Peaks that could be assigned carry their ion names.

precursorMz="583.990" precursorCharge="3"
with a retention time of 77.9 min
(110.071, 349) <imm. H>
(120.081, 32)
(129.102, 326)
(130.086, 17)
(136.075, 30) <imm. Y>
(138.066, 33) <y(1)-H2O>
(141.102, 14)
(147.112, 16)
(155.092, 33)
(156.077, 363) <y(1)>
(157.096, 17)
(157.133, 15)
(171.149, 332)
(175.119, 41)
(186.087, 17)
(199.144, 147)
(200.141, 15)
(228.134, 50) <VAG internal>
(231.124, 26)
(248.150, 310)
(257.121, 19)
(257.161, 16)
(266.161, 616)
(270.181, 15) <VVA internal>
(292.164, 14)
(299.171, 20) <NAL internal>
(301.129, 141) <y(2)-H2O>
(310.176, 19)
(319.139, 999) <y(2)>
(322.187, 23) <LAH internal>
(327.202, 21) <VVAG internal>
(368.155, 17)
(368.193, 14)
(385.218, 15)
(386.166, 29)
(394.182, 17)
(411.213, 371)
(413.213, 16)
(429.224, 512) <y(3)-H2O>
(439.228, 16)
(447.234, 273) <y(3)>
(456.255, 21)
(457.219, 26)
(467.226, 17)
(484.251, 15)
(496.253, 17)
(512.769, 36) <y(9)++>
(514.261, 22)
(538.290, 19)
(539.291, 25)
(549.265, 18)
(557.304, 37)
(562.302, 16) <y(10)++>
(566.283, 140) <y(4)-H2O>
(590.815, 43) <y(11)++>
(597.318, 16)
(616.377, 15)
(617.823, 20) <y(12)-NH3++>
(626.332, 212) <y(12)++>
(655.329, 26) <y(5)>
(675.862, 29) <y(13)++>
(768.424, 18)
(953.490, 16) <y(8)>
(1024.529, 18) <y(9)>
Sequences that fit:
- [Carbamyl]-QKVVAGVANALAHKYH isolated at M+1, probability 90%
Mods: carbamylation on the N-terminus | Molecular formula: C78H125N25O21 | Calculated mass: 1747.9482 Da | Bonds covered: 10 of 15

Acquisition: Organism of origin: Homo sapiens. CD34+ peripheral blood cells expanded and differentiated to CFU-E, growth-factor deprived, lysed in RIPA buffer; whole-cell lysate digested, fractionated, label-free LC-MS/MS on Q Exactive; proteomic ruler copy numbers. Recorded for this sample: strain: primary erythroid progenitor (CFU-E) cells; material: whole cell lysate; clinical group: healthy donor; treatment: unstimulated, growth factor deprived; method: label-free LC-MS/MS, Q Exactive. The peptide ions were fragmented by HCD.